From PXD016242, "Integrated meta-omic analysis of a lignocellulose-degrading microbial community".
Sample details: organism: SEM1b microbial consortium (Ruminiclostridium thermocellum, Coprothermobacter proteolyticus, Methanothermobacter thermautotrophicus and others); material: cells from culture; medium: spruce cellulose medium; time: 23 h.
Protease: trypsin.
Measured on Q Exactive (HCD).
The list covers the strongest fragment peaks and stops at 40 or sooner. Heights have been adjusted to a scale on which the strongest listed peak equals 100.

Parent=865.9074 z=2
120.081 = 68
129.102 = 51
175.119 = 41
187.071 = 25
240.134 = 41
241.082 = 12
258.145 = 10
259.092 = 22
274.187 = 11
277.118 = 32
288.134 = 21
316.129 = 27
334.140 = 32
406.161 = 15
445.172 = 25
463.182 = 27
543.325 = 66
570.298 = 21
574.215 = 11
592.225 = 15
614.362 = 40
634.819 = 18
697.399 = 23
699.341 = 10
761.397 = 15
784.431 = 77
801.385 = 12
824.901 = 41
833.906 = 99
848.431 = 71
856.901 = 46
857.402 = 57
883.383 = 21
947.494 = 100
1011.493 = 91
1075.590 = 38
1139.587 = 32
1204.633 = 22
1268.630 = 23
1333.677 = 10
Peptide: EGFEEKYSM(ox)APTAVR
Confidence in the match: confident
Modified residues: oxidation on M9; Molecular formula: C75H115N19O26S; Explained intensity: 92%; Cleavages seen: 12 of 14; From protein: Phosphoglycerate kinase (pgk, A3DBQ0); Location: 69-83; Neutral mass: 1729.800 Da; Stretches of unproven order: P11-A13
Peak assignments: 120.08 is imm. F, 175.12 is y1, 187.07 is b2, 240.13 is internal-EK-H2O, 241.08 is internal-EE-H2O, 258.15 is internal-EK, 259.09 is internal-EE, 274.19 is y2, 277.12 is internal-FE, 316.13 is b3-H2O, 334.14 is b3, 406.16 is internal-FEE, 445.17 is b4-H2O, 463.18 is b4, 543.33 is y5, 570.30 is y10^2+, 574.22 is b5-H2O, 592.23 is b5, 614.36 is y6, 634.82 is y11^2+, 697.40 is y7-CH4SO, 699.34 is y12^2+, 761.40 is y7, 784.43 is y8-CH4SO, 801.39 is y14^2+, 833.91 is prec-CH4SO^2+, 848.43 is y8, 856.90 is prec-H2O^2+, 857.40 is prec-H2O^2+ iso1, 883.38 is b7, 947.49 is y9-CH4SO, 1011.49 is y9, 1075.59 is y10-CH4SO, 1139.59 is y10, 1204.63 is y11-CH4SO, 1268.63 is y11, 1333.68 is y12-CH4SO